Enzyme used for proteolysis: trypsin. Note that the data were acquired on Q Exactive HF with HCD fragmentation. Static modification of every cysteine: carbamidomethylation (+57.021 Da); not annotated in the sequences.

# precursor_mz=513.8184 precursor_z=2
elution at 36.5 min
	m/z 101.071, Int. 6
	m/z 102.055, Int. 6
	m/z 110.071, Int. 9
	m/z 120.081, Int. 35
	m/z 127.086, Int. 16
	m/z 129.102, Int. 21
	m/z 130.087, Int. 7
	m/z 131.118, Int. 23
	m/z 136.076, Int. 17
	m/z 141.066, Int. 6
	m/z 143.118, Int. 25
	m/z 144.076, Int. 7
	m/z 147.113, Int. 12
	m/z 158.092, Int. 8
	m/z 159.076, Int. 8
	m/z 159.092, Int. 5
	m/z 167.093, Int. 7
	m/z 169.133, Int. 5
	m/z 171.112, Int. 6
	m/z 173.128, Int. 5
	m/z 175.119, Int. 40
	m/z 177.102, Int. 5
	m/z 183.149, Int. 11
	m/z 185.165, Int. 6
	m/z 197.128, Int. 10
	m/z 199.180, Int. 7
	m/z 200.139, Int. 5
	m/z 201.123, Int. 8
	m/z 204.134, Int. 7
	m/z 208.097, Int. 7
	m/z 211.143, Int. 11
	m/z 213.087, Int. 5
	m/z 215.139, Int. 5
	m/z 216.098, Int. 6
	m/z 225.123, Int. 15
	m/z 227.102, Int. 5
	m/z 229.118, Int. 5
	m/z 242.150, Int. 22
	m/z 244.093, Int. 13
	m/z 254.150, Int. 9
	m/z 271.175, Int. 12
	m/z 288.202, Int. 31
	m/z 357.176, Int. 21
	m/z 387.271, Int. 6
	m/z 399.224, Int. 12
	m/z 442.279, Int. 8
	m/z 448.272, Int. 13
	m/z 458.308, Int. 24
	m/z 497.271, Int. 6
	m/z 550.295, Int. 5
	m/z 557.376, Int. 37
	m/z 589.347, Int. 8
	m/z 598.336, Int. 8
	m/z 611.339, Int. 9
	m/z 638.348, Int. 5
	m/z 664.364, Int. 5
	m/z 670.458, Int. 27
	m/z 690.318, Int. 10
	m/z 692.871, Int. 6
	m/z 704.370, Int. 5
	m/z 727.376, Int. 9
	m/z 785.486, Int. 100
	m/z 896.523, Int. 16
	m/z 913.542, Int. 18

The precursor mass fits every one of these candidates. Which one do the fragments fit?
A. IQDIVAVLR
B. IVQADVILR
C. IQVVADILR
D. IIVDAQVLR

A, i.e. IQDIVAVLR. b and y ions that find a matching peak: 10 for A, 3 for B, 5 for C and 4 for D.

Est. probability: 0.99
Ion assignments: {"101.07": "Imm-Q", "143.12": "VA-CO internal", "158.09": "y1-NH3", "171.11": "VA internal", "175.12": "y1", "201.12": "DI-CO internal", "216.10": "QD-CO internal", "225.12": "b2-NH3", "229.12": "DI internal", "242.15": "b2", "244.09": "QD internal", "271.18": "y2-NH3", "288.20": "y2", "357.18": "b3", "387.27": "y3", "399.22": "DIVA internal", "448.27": "y8-H2O++", "458.31": "y4", "557.38": "y5", "670.46": "y6", "785.49": "y7", "896.52": "y8-NH3", "913.54": "y8"}